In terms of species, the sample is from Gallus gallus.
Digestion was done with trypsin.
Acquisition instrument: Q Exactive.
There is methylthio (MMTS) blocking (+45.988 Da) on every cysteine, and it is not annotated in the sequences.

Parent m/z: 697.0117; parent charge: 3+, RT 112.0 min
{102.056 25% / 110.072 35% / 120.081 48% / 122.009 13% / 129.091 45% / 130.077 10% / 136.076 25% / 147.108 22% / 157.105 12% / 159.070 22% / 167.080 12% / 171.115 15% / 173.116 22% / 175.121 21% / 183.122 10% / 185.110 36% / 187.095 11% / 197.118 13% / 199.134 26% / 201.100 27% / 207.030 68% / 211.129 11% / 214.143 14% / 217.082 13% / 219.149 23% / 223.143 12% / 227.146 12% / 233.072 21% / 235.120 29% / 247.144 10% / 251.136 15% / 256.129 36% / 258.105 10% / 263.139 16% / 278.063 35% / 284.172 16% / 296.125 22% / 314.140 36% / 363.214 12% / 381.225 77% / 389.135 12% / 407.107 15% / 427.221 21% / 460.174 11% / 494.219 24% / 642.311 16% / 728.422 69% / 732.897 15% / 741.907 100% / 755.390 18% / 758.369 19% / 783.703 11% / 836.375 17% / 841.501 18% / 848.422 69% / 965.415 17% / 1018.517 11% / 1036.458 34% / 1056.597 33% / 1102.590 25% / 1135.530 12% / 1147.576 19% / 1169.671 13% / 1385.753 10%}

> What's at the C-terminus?
Lysine (K).

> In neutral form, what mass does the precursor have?
Multiplying (m/z − 1.00728) by 3 gives a neutral mass of 2088.013 Da.

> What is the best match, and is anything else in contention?
- CGAESIPSELSQLPHLPHK - 99%

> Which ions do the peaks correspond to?
741.907 (y(13)++), 381.225 (y(3)+), 728.422 (y(6)+), 110.072 (H immonium), 278.063 (b(3)+), 1056.597 (y(9)+), 102.056 (E immonium), 427.221 (internal-ESIP), 841.501 (y(7)+), 642.311 (internal-PSELSQ), 284.172 (y(2)+), 407.107 (b(4)+), 732.897 (y(13)-H2O++), 1169.671 (y(10)+), 122.009 (a(1)+), 363.214 (y(3)-H2O+), 1385.753 (y(12)+)

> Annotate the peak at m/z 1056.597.
That's y(9)+ at m/z 1056.597, in other words the last 9 residues (SQLPHLPHK), charge 1+.

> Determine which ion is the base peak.
At m/z 741.907: y(13)++, corresponding to the last 13 residues (PSELSQLPHLPHK), charge 2+.